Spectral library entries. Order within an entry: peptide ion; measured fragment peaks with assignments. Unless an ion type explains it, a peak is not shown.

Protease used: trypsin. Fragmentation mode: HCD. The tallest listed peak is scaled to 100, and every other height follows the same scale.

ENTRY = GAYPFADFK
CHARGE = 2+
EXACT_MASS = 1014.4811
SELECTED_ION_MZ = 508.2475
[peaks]
  147.113 [30.8] y1
  276.171 [5.5] y2-H2O
  294.181 [62.8] y2
  362.687 [31.1] y6++
  409.209 [9.4] y3
  480.246 [25.2] y4
  627.315 [39.3] y5
  724.366 [100.0] y6
  887.431 [5.7] y7
How sure: 99%